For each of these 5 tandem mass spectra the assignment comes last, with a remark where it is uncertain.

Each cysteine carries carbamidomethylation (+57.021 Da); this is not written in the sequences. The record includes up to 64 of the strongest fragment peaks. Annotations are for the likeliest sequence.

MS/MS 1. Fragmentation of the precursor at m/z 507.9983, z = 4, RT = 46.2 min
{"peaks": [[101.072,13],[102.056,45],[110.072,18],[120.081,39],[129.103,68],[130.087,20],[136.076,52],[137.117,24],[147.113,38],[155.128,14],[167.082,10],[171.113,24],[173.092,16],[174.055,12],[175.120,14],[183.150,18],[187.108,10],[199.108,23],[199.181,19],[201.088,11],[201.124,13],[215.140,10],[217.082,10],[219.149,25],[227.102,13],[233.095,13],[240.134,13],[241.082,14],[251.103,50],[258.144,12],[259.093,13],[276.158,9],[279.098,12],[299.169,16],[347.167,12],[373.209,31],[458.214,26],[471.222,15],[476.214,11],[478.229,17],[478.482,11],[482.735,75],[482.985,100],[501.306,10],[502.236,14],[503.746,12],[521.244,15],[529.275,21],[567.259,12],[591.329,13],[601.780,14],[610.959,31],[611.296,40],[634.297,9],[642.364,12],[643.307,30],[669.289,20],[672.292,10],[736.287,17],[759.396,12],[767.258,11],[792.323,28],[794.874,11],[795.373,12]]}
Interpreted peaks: imm(Q) (101.072); imm(E) (102.056); y1-H2O+ (129.103); y1-NH3+ (130.087); y1+ (147.113); a2+ (171.113); y3++ (187.108); b2+ (199.108); y2-H2O+ (258.144); y2+ (276.158); y3+ (373.209); y16++++ (482.735); y16++++ iso1 (482.985); y4+ (501.306); precursor-NH3++++ (503.746); y10++ (601.780); y15+++ (610.959); y15+++ iso1 (611.296); y16+++ (643.307); y6+ (759.396); y13++ (794.874); y13++ iso1 (795.373)
Candidate peptides:
1) TPLEKEEAEN[+0.9840]QEEKPEK [tentative, 60%]
2) TPLEKEEAENQ[+0.9840]EEKPEK [doubtful, 35%]
The peaks do not settle the modification site.

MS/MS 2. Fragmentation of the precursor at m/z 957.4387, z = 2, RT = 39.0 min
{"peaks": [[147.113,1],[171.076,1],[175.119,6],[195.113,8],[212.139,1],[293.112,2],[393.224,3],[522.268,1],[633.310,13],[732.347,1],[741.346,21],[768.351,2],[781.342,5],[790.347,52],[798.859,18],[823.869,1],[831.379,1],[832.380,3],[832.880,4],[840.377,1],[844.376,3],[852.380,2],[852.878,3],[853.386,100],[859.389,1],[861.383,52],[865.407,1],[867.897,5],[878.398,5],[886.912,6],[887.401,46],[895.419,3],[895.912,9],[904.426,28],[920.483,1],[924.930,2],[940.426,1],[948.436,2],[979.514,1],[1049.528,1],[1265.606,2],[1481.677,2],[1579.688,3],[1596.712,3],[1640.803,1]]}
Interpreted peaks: y1+ (175.119); y3+ (393.224); y4+ (522.268); y10++ (633.310); y12-H2O++ (732.347); y12++ (741.346); y13-NH3++ (790.347); y13++ (798.859); y7+ (920.483); precursor-H2O++ (948.436); y8+ (1049.528); y10+ (1265.606); y12+ (1481.677); y13-NH3+ (1579.688); y13+ (1596.712)
Candidate peptides:
1) [+42.0106]-M[+15.9949]KDTDSEEEIREAFR [fairly confident, 90%]
Error: +8.1 ppm | Order not shown by the fragments: M1-K2, T4-D5, S6-E7, E9-R11, A13-F14

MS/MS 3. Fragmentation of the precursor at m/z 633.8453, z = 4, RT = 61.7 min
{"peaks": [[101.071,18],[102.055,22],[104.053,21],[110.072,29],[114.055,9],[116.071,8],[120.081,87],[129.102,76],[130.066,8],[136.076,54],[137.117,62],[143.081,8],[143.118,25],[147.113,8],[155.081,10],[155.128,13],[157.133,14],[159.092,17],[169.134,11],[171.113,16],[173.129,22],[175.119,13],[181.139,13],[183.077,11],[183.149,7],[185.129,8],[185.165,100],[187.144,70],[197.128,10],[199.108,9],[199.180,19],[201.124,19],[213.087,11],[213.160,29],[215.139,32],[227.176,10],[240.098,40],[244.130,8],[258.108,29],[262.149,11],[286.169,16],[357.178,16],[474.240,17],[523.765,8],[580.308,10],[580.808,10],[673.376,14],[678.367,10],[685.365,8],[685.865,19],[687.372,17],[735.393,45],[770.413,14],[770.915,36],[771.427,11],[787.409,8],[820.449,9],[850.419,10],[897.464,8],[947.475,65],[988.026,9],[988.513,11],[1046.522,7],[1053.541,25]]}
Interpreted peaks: imm(Q) (101.071); imm(M) (104.053); imm(F) (120.081); imm(Y) (136.076); imm(W) (159.092); y1+ (175.119); a2+ (185.165); b2+ (213.160); y7++ (474.240); y18++++ (580.808); int(PRQYK) (673.376); y5+ (735.393); y6+ (850.419); y7+ (947.475); y15++ (988.026); y16++ (1053.541)
Candidate peptides:
1) VITIMQNPRQYKIPDWFLNR [fairly confident, 90%]
Error: +2.0 ppm | Order not shown by the fragments: V1-I2, T3-I4, Q6-I13, W16-N19

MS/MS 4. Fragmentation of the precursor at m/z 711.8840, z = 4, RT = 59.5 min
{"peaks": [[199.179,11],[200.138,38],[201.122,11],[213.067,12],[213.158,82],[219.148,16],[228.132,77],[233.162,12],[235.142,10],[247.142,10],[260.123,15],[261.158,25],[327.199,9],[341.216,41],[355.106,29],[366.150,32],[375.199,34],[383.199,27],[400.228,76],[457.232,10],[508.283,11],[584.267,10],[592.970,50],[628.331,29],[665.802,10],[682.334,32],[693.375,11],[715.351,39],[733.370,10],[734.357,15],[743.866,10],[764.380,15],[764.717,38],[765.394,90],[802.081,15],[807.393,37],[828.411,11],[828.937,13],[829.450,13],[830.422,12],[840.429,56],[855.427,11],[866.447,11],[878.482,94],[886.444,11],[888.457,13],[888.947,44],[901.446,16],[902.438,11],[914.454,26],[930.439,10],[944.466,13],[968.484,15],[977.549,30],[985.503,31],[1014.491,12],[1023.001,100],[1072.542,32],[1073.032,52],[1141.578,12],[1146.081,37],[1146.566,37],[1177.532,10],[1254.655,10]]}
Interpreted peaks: int(IN-CO) (200.138); b2+ (213.158); int(FV-CO) (219.148); int(IN) (228.132); int(LF-CO) (233.162); int(FV) (247.142); int(LF) (261.158); int(LIN) (341.216); int(NLF) (375.199); y6++ (383.199); y3+ (400.228); y5+ (628.331); y18+++ (682.334); y19+++ (715.351); y20+++ (764.380); y20+++ iso1 (764.717); y6+ (765.394); y21+++ (802.081); y14++ (828.937); y7+ (878.482); y15++ (886.444); y8+ (977.549); y17-H2O++ (985.503); y18-NH3++ (1014.491); y18++ (1023.001); y19++ (1072.542); y20++ (1146.081)
Candidate peptides:
1) VLINLFVGTDDKNSVNHVIHIDQPR isolated at M+1 [leaning, 75%]
2) VLIN[+0.9840]LFVGTDDKNSVNHVIHIDQPR [doubtful, 5%]
Deamidation and a 13C precursor both add about 1 Da.

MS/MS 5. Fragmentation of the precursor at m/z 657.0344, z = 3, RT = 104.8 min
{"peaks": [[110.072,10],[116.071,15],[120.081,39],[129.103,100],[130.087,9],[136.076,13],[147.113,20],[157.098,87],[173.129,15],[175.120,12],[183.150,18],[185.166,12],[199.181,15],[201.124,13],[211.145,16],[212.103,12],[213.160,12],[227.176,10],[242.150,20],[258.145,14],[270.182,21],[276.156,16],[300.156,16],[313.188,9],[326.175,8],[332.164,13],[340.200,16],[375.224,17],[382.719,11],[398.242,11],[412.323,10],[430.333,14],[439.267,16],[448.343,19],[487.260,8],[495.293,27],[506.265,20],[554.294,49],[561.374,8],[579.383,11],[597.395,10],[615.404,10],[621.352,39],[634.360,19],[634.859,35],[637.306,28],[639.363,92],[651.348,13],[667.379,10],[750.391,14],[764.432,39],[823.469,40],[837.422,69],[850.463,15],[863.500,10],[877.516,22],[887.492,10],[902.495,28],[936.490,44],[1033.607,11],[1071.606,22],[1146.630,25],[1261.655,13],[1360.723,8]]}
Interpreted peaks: a1+ (129.103); y1-NH3+ (130.087); y1+ (147.113); b1+ (157.098); int(SL-CO) (173.129); int(LP-CO) (183.150); int(LV-CO) (185.166); int(SL) (201.124); int(LP) (211.145); int(PN) (212.103); int(LV) (213.160); y2-H2O+ (258.145); b2+ (270.182); y2+ (276.156); int(SLM) (332.164); int(PNK) (340.200); y3+ (375.224); int(PNKV) (439.267); y4+ (506.265); int(PNKVD) (554.294); y5+ (637.306); int(PNKVDP) (651.348); y6+ (750.391); b7+ (823.469); y7+ (837.422); y15++ (850.463); y8+ (936.490); b9+ (1033.607); y10+ (1146.630); y11+ (1261.655); y12+ (1360.723)
Candidate peptides:
1) [+43.0058]-ILPNKVDPLVSLMMVEK [confident, 99%]
Error: +1.3 ppm | Order not shown by the fragments: P3-K5, P8-L9

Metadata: The sample originates from Homo sapiens. Proteins were proteolysed with trypsin. Frag. method: HCD.